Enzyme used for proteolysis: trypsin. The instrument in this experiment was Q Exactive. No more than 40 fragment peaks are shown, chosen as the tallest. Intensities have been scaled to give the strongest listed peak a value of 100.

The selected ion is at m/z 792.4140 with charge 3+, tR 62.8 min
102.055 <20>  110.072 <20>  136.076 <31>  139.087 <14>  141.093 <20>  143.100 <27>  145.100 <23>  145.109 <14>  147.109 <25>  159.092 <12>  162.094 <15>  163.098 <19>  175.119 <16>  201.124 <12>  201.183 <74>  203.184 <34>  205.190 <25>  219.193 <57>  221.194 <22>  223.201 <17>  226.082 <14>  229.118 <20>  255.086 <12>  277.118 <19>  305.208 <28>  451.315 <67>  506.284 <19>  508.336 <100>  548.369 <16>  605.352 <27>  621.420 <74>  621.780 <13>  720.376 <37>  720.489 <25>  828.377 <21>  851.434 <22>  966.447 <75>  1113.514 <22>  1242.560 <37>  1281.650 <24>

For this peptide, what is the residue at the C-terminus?
Lysine (K)

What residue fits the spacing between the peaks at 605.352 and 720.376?
The difference is 115.024, which corresponds to aspartate (D), residue mass 115.027.

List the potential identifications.
(+304.21)-SNVDMDFEVENAVLGK(+304.21)
Match probability: 99%

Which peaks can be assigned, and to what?
451.315 y1 | 508.336 y2 | 621.420 y3 | 720.489 y4 | 506.284 b2 | 605.352 b3 | 720.376 b4 | 966.447 b6 | 1113.514 b7 | 1242.560 b8 | 201.124 internal-EV-CO | 229.118 internal-EV | 277.118 internal-FE | 102.055 imm E

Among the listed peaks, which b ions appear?
b2, b3, b4, b6, b7 and b8.